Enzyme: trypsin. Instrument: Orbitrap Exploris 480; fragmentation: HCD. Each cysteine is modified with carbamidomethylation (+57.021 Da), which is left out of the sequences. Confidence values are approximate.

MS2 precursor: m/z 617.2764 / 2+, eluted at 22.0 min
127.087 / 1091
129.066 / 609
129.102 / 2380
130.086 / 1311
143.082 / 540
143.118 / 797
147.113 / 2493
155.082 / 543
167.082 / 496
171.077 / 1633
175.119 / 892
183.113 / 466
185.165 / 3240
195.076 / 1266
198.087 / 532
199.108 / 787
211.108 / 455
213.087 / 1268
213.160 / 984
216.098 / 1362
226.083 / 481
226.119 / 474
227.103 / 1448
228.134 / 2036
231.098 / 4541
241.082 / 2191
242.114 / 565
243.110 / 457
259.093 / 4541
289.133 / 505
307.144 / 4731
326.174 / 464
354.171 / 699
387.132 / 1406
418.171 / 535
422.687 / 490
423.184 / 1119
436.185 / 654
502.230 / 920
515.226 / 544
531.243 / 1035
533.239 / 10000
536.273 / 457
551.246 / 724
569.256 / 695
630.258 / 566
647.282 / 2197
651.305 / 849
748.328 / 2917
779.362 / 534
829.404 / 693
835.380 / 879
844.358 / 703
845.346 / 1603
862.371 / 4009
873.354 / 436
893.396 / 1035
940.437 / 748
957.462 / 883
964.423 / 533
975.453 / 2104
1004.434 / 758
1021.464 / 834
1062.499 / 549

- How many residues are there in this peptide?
  It has 10 residues.

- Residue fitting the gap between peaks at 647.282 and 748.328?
  The gap equals 101.046 and corresponds to threonine (T), which has a residue mass of 101.048.

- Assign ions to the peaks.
  147.113 y1; 307.144 y2; 436.185 y3; 533.239 y4; 647.282 y5; 748.328 y6; 862.371 y7; 975.453 y8; 259.093 b2; 129.102 y1-H2O; 130.086 y1-NH3; 289.133 y2-H2O; 418.171 y3-H2O; 515.226 y4-H2O; 630.258 y5-NH3; 844.358 y7-H2O; 845.346 y7-NH3; 422.687 y7-H2O++; 241.082 b2-H2O; 569.256 b5-H2O; 231.098 a2; 198.087 internal NT-H2O; 199.108 internal PE-CO; 216.098 internal NT; 227.103 internal PE; 228.134 internal LN; 387.132 internal PEC

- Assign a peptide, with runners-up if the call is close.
  EELNTNPECK (very strong, 99%)

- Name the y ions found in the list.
  y1, y2, y3, y4, y5, y6, y7 and y8.